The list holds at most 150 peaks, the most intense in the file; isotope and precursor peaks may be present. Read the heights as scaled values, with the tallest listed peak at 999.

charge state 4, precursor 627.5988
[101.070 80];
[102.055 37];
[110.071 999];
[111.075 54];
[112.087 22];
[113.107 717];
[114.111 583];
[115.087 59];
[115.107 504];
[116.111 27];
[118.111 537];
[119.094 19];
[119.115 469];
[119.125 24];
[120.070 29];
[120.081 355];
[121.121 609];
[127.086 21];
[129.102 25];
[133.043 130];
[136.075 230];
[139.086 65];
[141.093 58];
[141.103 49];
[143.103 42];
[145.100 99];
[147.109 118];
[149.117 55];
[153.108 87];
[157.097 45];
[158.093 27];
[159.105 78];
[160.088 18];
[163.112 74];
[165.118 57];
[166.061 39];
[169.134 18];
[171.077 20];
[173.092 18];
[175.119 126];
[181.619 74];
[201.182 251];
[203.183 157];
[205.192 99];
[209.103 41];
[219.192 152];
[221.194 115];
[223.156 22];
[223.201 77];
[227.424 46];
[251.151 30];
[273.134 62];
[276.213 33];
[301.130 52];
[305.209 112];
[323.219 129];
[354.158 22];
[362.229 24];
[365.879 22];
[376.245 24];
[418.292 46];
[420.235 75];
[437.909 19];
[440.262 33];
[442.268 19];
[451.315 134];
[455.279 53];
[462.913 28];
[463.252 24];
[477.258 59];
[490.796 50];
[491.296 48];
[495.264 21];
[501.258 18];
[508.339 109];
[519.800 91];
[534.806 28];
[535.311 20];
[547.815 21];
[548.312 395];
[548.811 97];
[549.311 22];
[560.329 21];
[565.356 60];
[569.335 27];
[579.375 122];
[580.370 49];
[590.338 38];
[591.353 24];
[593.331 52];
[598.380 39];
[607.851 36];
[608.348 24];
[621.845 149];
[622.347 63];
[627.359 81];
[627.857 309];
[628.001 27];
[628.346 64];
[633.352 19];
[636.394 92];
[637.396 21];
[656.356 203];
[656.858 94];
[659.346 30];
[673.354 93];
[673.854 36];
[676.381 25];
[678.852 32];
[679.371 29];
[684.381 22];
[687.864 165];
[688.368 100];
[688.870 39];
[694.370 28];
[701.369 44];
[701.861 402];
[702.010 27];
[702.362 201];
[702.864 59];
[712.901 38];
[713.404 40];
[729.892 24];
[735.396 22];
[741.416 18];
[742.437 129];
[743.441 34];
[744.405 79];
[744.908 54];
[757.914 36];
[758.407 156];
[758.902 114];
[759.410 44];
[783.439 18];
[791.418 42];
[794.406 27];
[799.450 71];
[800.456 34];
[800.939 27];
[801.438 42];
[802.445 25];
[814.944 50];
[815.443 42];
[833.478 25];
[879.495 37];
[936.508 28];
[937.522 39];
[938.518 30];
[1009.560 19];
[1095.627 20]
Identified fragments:
- 110.071: H immonium
- 111.075: H immonium+i
- 113.107: reporter ion
- 114.111: reporter ion
- 115.107: reporter ion
- 116.111: reporter ion
- 118.111: reporter ion
- 119.115: reporter ion
- 121.121: reporter ion
- 133.043: C(cam) immonium
- 136.075: Y immonium
- 305.209: intact tag
- 451.315: y1
- 455.279: b2(2+)
- 477.258: b1
- 490.796: b3(2+)
- 491.296: b3(2+)+i
- 508.339: y2
- 548.312: b4(2+)
- 548.811: b4(2+)+i
- 549.311: b4(2+)+2i
- 579.375: y3
- 621.845: b5(2+)
- 622.347: b5(2+)+i
- 633.352: y8(2+)
- 701.861: b6(2+)
- 702.362: b6(2+)+i
- 702.864: b6(2+)+2i
- 742.437: y4
- 743.441: y4+i
- 758.407: b7(2+)
- 758.902: b7(2+)+i
- 759.410: b7(2+)+2i
- 814.944: b8(2+)
- 815.443: b8(2+)+i
- 879.495: y5
- 1095.627: b4
Match: [iTRAQ8plex]-D[Carbamidomethyl]K[iTRAQ8plex]ADFC[Carbamidomethyl]IIHYAGK[iTRAQ8plex]
Est. probability: 0.85
Mass error: -4.4 ppm
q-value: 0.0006
Residues whose order the peaks leave open: none

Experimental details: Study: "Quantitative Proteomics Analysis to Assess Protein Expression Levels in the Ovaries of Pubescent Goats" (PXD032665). Sample source (organism): Capra hircus. Sample details: strain: Anhui white goat; material: ovary; itraq mix: prepubertal and pubertal ovaries. The proteins underwent trypsin digestion. Acquisition was done on Q Exactive HF.